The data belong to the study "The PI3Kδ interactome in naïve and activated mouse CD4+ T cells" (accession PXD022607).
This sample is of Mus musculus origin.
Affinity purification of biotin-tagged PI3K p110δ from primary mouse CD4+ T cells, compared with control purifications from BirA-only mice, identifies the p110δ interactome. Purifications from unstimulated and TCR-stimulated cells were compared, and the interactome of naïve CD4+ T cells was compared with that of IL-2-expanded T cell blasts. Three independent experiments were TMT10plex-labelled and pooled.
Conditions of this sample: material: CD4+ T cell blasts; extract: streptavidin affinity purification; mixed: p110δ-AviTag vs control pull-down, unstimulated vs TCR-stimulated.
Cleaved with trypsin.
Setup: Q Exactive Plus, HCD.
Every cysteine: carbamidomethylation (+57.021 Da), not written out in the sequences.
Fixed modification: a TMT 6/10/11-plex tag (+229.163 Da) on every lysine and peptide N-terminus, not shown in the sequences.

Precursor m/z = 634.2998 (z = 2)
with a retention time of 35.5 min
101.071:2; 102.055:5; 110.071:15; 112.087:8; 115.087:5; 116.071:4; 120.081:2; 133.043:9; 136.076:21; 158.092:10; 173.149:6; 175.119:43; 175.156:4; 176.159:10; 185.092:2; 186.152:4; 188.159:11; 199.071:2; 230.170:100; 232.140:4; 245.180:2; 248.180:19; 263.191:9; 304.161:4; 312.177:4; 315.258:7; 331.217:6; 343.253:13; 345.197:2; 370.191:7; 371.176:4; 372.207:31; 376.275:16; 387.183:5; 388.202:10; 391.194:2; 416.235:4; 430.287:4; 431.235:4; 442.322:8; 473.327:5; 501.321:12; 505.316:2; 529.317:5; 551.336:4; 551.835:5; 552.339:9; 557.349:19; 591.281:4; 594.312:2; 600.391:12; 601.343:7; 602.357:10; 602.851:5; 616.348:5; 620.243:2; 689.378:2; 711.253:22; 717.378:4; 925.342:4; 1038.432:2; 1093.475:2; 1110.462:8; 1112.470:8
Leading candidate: LVDCCSER - confident, 99%
Calculated monoisotopic mass: 1266.5899 Da; Intensity explained: 44%; Source protein: MAP kinase-activating death domain protein (Madd, Q80U28); Location: 198-205; Taxon: Mus musculus; Measured neutral mass: 1266.585 Da
Explained peaks:
mz,ion
175.119,y1
304.161,y2
391.194,y3
711.253,y5
925.342,y7
343.253,b1
442.322,b2
557.349,b3
717.378,b4
1093.475,b7
158.092,y1-NH3
315.258,a1
102.055,E immonium
112.087,R-NH3 immonium
133.043,C(cam) immonium
230.170,intact tag